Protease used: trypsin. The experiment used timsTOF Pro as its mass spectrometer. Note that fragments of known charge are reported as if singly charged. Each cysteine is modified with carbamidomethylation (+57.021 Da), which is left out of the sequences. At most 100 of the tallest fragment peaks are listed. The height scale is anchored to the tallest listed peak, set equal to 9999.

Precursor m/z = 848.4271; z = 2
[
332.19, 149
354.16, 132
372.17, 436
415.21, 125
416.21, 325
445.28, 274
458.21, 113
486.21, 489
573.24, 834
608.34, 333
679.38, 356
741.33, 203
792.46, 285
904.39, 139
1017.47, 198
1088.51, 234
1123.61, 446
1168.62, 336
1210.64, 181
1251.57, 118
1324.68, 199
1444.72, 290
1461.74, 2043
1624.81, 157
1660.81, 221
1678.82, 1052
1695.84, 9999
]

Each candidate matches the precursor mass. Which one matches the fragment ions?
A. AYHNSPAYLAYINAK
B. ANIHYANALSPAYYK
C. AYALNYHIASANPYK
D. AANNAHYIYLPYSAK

Answer: A (AYHNSPAYLAYINAK). Count of matched b and y ions: 18 for A, 1 for B, 2 for C and 1 for D.

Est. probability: 99%
Annotated peaks:
y3	332.19
b3-H2O	354.16
b3	372.17
y4	445.28
a4	458.21
b4	486.21
b5	573.24
y5	608.34
y6	679.38
b7	741.33
y7	792.46
b8	904.39
b9	1017.47
b10	1088.51
y10	1123.61
y11	1210.64
b11	1251.57
y12	1324.68
y13-NH3	1444.72
y13	1461.74
y14	1624.81
precursor	1695.84